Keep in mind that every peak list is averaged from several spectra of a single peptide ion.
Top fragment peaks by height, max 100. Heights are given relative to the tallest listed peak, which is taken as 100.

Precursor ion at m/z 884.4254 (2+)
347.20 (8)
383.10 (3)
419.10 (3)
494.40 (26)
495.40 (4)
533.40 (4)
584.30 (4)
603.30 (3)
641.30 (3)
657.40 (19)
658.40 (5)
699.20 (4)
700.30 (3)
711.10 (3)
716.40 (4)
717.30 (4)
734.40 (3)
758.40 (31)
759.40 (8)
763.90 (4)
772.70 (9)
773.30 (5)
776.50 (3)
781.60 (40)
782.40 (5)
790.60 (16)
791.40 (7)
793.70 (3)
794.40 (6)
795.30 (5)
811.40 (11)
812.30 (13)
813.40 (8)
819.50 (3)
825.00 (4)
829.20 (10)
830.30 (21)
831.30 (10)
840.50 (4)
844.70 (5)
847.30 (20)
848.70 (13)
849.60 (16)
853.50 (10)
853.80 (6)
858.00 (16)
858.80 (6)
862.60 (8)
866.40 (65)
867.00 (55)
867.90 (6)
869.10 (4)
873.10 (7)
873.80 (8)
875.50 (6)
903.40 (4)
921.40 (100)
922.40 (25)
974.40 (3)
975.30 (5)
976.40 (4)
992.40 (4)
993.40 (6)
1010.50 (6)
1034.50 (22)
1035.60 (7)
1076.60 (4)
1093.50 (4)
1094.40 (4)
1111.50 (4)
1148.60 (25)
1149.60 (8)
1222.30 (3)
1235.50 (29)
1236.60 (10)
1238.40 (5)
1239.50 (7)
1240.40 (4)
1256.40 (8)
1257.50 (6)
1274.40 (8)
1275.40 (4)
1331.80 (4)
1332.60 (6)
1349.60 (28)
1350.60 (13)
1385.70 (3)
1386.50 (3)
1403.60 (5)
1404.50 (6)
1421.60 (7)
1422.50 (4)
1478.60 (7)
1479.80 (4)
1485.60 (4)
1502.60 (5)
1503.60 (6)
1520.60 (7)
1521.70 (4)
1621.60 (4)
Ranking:
* TSTENSNIYTYFVTK 99%
Chemical formula: C79H118N18O28; Share of listed intensity explained: 59%; Protein: Probable NAD-specific glutamate dehydrogenase (gdh2, Q9USN5); Position in protein: 238-252; Stretches of unproven order: T1-S2
Interpreted peaks: y3 (347.20), b4 (419.10), y4 (494.40), y4 M+1 (495.40), b6-NH3 (603.30), y5 (657.40), y5 M+1 (658.40), b7-NH3 (717.30), y6 (758.40), y6 M+1 (759.40), y13-H2O++ (781.60), y13++ (790.60), b8-NH3 (830.30), b8-NH3 M+1 (831.30), b8 (847.30), y7-H2O (903.40), y7 (921.40), y7 M+1 (922.40), b9-H2O (992.40), b9-NH3 (993.40), b9 (1010.50), y8 (1034.50), y8 M+1 (1035.60), b10-H2O (1093.50), b10-NH3 (1094.40), b10 (1111.50), y9 (1148.60), y9 M+1 (1149.60), y10 (1235.50), y10 M+1 (1236.60), b11-H2O (1256.40), b11 (1274.40), b11 M+1 (1275.40), y11-NH3 (1332.60), y11 (1349.60), y11 M+1 (1350.60), b12-H2O (1403.60), b12-NH3 (1404.50), b12 (1421.60), b12 M+1 (1422.50), y12 (1478.60), b13-H2O (1502.60), b13-NH3 (1503.60), b13 (1520.60), b13 M+1 (1521.70), b14 (1621.60)

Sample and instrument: Sample origin: Schizosaccharomyces pombe. How were the ions fragmented? By CID. Fragment m/z values are accurate only to about 0.5.